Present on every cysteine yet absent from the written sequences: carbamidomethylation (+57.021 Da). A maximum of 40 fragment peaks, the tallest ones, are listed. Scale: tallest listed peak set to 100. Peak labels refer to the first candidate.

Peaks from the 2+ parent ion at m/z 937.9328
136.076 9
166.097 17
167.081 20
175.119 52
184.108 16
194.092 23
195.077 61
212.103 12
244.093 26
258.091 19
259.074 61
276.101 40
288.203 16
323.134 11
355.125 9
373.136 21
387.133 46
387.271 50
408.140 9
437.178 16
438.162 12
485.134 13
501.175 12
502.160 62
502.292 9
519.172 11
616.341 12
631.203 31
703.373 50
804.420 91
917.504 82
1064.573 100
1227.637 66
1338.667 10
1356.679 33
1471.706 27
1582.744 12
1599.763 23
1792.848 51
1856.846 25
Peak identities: y1 (175.119), y2 (288.203), y3 (387.271), y5 (616.341), y6 (703.373), y7 (804.420), y8 (917.504), y9 (1064.573), y10 (1227.637), y11 (1356.679), y12 (1471.706), y13 (1599.763), b2 (276.101), y11-H2O (1338.667), y13-NH3 (1582.744), b2-CH4SO (212.103), b2-H2O (258.091), b2-NH3 (259.074), b3-NH3 (387.133), b4-H2O (501.175), b4-NH3 (502.160), b5-NH3 (631.203), int QD (244.093), int QDE-H2O (355.125), int QDE (373.136), int DEY (408.140), Imm-Y (136.076)
Sequences that fit:
1. QM(ox)QDEYFLTSNDVIR 99%
Calculated monoisotopic mass: 1873.8516 Da
Mass error: -0.3 ppm
Bonds covered: 12 of 14
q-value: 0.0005
Precursor neutral mass: 1873.851 Da
Order not fixed by the main ion series: Q1-M2, N11-D12

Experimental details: The study covers Spodoptera frugiperda and Trichoplusia ni. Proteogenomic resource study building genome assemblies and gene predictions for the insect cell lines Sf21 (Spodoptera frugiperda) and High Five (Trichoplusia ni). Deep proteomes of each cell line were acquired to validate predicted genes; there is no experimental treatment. Enzymatic digestion was performed using trypsin. Processing: isotope clusters collapsed and converted to charge 1; other peaks left as measured.